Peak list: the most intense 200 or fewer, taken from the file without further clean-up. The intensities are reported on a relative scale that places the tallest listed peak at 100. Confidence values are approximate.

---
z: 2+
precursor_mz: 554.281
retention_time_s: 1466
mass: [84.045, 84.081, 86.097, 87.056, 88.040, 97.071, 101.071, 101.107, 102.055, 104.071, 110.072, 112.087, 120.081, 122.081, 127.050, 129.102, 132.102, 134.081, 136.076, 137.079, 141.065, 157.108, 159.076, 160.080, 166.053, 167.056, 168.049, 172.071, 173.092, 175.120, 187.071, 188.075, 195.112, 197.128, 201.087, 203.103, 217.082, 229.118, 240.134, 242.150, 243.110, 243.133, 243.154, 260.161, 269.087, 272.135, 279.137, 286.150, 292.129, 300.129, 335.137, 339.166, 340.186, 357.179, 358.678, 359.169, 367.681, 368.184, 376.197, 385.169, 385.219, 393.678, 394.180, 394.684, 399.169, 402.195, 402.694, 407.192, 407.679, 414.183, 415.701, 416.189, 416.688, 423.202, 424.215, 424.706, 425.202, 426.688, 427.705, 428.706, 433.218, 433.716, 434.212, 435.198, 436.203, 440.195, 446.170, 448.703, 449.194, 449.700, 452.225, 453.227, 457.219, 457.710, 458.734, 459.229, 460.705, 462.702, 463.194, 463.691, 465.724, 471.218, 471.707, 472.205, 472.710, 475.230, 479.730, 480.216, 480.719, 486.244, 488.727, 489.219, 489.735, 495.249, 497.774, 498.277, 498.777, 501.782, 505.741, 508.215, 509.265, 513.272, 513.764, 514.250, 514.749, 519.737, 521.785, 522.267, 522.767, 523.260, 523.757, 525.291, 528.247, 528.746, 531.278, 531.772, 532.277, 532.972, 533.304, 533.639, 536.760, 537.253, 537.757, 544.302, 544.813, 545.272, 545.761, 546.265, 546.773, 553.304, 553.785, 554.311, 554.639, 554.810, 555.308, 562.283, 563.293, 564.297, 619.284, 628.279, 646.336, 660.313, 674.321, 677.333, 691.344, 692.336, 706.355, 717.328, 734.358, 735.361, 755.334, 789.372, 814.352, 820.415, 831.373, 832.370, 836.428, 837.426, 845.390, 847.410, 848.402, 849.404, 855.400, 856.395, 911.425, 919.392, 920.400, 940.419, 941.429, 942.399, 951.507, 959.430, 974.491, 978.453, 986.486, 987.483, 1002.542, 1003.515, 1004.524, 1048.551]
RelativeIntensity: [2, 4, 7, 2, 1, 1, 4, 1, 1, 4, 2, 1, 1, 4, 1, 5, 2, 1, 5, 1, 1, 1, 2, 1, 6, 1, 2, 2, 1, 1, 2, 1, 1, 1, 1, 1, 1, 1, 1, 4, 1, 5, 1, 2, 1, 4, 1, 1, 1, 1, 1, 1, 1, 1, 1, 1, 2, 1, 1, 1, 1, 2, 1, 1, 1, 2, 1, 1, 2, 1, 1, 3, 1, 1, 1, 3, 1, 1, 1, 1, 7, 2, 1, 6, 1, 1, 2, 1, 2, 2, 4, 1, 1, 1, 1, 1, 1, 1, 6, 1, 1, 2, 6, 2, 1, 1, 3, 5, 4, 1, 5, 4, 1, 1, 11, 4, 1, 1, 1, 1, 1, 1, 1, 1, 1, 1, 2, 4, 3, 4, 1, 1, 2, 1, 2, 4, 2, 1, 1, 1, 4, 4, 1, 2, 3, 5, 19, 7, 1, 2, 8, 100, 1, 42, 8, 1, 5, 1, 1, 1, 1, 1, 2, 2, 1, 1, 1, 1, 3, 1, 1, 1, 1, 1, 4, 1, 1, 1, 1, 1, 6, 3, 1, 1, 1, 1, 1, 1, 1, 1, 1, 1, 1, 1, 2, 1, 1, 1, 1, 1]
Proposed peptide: RDYKNGNQL 99%
Formula: C46H74N16O16 | Calculated mass: 1106.5469 Da | Intensity explained: 29% | Bond coverage: 7 of 8 | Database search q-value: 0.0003 | Organism: Homo sapiens
Labelled peaks:
- 84.045: imm Q-NH3
- 84.081: imm K-NH3
- 86.097: imm L/I
- 87.056: imm N
- 88.040: imm D
- 101.071: imm Q
- 101.107: imm K
- 112.087: imm R-NH3
- 132.102: y1
- 136.076: imm Y
- 137.079: imm Y iso1
- 242.150: y2-H2O
- 243.133: y2-NH3
- 243.154: y2-H2O iso1
- 260.161: y2
- 272.135: b2
- 300.129: int. GNQ
- 339.166: b5^2
- 357.179: y3-NH3
- 358.678: b6-H2O^2
- 359.169: b6-NH3^2
- 367.681: b6^2
- 368.184: b6^2 iso1
- 407.192: int. DYK
- 415.701: b7-H2O^2
- 416.189: b7-NH3^2
- 416.688: b7-NH3^2 iso1
- 424.706: b7^2
- 435.198: b3
- 436.203: b3 iso1
- 479.730: b8-H2O^2
- 480.216: b8-NH3^2
- 480.719: b8-NH3^2 iso1
- 488.727: b8^2
- 528.247: y5-NH3
- 545.272: y5
- 545.761: parent-NH3^2
- 546.265: parent-NH3^2 iso1
- 563.293: b4
- 564.297: b4 iso1
- 660.313: b5-NH3
- 677.333: b5
- 717.328: b6-NH3
- 734.358: b6
- 735.361: b6 iso1
- 831.373: b7-NH3
- 832.370: b7-NH3 iso1
- 836.428: y7
- 837.426: y7 iso1
- 848.402: b7
- 849.404: b7 iso1
- 959.430: b8-NH3

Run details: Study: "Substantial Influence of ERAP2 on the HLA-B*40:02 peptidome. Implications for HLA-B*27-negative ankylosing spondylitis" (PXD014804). Sample origin: Homo sapiens. Sample conditions: strain: HMy2.C1R transfected with HLA-B*40:02; material: B lymphoblastoid cells; extract: HLA class I-bound peptides (W6/32 immunoaffinity, acid elution). The samples were not digested with a protease. The instrument was Q Exactive, and the fragmentation method was HCD.